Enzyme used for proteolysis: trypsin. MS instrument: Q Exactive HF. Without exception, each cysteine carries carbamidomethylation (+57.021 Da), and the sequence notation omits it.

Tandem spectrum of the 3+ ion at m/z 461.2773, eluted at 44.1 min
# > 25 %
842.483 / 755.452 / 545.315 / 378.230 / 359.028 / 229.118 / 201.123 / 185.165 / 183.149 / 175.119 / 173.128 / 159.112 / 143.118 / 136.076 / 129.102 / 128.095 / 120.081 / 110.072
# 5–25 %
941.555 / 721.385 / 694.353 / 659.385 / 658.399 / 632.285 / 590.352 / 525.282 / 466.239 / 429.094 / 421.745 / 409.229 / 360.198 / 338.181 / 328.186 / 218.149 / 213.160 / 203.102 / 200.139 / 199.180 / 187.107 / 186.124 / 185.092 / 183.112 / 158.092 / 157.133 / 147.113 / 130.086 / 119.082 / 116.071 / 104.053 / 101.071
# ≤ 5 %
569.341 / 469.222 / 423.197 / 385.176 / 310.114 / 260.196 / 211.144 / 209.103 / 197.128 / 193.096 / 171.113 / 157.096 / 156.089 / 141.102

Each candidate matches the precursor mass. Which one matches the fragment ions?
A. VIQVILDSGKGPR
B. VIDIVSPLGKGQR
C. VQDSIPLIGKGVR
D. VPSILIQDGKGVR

Choose B, VIDIVSPLGKGQR. Ion matches (b and y): 2 for A, 11 for B, 1 for C and 2 for D.

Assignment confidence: very high
Annotated peaks:
* 175.119 = y1
* 360.198 = y3
* 545.315 = y5
* 658.399 = y6
* 755.452 = y7
* 378.230 = y7^2+
* 842.483 = y8
* 421.745 = y8^2+
* 941.555 = y9
* 213.160 = b2
* 328.186 = b3
* 158.092 = y1-NH3
* 185.165 = a2
* 101.071 = imm. Q